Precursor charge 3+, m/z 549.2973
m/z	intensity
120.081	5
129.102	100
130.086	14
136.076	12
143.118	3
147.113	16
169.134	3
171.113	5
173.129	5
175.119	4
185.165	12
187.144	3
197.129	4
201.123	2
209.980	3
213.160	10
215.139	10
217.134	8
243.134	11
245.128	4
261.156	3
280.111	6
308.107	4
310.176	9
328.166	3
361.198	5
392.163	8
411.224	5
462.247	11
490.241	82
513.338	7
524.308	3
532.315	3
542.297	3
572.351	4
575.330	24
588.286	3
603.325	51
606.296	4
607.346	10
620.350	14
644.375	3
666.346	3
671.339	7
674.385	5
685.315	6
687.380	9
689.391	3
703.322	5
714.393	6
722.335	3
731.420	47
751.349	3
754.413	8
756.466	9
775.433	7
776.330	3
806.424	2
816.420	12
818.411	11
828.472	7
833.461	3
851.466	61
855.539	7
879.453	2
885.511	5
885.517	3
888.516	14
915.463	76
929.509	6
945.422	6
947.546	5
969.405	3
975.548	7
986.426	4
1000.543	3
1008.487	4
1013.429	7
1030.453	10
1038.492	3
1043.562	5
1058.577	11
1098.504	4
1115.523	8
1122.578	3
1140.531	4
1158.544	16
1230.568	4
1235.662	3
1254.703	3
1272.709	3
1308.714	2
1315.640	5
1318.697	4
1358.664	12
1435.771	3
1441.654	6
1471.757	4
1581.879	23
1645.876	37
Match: RGFEIKPFM(+15.99)LTYK, almost certain, 99%
Calculated mass: 1644.8698 Da | Precursor error: +0.2 ppm | Share of listed intensity explained: 64% | Bond coverage: 10 of 12 | From protein: Putative peptidase M50 (NCAV_0031, A0A2K5ANL1) | Position in protein: 31-43 | Species: Candidatus Nitrosocaldus | Observed mass: 1644.870 Da
Ions assigned:
120.081  F immonium
129.102  y1-H2O
130.086  y1-NH3
136.076  Y immonium
147.113  y1
310.176  y2
361.198  b3
392.163  int. PFM(+15.99)
411.224  y3
462.247  a4
490.241  b4
524.308  y4
575.330  a5
603.325  b5
606.296  int. PFM(+15.99)LT
607.346  y5-CH4SO
671.339  y5
714.393  b6-NH3
731.420  b6
754.413  y6-CH4SO
818.411  y6
828.472  b7
851.466  y7-CH4SO
915.463  y7
947.546  a8
975.548  b8
1043.562  y8
1058.577  b9-CH4SO
1122.578  b9
1235.662  b10
1272.709  b11-CH4SO
1318.697  b11-H2O
1435.771  b12-CH4SO
1471.757  y12-H2O
1645.876  precursor

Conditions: Biological source: Candidatus Nitrosocaldus cavascurensis. Sample details: material: cell membrane fraction; medium: freshwater medium with 1 mM ammonium chloride and 1 mM pyruvate; setting: bioreactor batch culture at 68 °C, pH 7.0; extract: n-dodecyl-beta-D-maltoside solubilized membrane proteins, blue-native PAGE gel bands. Proteins were subjected to digestion with trypsin. Mass spectrometer used: Q Exactive HF. Fragment m/z values are singly charged equivalents where a charge could be assigned, and as recorded otherwise.